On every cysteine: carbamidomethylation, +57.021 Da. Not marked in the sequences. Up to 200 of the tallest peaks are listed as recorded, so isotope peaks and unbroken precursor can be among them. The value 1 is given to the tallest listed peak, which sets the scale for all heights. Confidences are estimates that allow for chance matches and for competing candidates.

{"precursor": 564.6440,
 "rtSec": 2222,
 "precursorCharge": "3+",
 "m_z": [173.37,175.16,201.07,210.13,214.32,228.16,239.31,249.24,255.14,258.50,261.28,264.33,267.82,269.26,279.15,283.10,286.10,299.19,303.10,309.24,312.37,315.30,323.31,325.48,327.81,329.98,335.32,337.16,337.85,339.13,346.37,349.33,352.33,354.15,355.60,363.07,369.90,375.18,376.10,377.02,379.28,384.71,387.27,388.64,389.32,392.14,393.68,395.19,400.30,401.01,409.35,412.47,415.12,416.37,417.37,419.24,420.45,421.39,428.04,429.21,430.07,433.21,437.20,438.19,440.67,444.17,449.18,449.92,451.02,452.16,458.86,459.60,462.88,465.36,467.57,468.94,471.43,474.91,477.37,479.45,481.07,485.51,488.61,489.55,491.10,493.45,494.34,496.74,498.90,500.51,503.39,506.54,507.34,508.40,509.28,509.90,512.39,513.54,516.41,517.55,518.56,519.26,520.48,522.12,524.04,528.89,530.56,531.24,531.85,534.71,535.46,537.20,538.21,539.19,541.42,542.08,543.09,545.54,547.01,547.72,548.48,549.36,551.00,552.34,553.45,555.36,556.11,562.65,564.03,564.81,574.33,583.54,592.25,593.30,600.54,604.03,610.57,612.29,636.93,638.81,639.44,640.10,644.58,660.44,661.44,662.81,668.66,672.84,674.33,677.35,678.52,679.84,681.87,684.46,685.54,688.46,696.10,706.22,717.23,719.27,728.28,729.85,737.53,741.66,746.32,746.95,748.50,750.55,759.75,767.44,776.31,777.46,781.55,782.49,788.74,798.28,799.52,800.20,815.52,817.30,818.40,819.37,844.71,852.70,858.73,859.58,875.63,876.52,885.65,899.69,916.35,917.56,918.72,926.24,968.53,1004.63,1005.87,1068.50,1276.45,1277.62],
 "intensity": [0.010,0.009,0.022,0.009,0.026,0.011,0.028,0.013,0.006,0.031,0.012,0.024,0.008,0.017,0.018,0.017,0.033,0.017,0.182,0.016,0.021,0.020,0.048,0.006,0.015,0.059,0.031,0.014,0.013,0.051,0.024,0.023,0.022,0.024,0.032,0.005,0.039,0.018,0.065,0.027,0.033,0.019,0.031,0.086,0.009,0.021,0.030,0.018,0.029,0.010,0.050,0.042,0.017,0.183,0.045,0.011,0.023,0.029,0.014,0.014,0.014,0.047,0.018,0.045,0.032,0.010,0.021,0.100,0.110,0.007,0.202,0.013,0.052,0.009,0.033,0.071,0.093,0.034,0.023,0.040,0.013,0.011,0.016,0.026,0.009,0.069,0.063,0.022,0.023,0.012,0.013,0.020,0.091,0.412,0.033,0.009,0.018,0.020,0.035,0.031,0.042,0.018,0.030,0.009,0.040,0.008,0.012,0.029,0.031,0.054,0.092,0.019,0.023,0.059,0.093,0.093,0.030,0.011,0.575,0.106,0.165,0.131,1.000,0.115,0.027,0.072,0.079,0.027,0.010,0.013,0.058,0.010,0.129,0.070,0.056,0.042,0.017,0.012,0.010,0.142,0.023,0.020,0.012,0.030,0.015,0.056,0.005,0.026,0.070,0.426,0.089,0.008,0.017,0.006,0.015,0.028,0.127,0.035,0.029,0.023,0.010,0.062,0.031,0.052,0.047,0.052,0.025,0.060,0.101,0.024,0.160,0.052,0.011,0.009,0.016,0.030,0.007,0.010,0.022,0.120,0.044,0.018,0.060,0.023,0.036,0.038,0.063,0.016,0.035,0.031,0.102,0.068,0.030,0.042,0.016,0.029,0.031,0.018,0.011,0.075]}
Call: VTEYVPQVVNFIQR
Confidence: almost certain, 99%
Next best: nothing close
PTMs: none; Molecular formula: C78H122N20O22; Intensity explained: 37%; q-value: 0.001; Taxon: Trypanosoma brucei; Neutral mass: 1690.910 Da; Order not fixed by the main ion series: V1-T2, E3-V5, P6-Q7, N10-F11
What each peak is: {"303.10": "y2", "416.37": "y3", "677.35": "y5", "776.31": "y6", "388.64": "y6²⁺", "438.19": "y7²⁺", "551.00": "y9²⁺", "746.32": "y12²⁺", "201.07": "b2", "592.25": "b5", "817.30": "b7", "916.35": "b8", "458.86": "b8²⁺", "508.40": "b9²⁺", "638.81": "b11²⁺", "759.75": "b13²⁺", "449.92": "b8-H2O²⁺", "417.37": "y3 M+1", "678.52": "y5 M+1", "777.46": "y6 M+1", "818.40": "b7 M+1"}

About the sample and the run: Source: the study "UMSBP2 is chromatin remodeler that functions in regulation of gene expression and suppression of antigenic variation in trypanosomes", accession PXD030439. organism=Trypanosoma brucei. Conditions of this sample: material: cell lysate; treatment: affinity pull-down with TbUMSBP2 bait; extract: high-salt eluate, SDS-PAGE gel band, tryptic digest. Enzyme used for proteolysis: trypsin. Which instrument and fragmentation? LTQ Orbitrap and CID. MS2 resolution: low (0.5 m/z tolerance).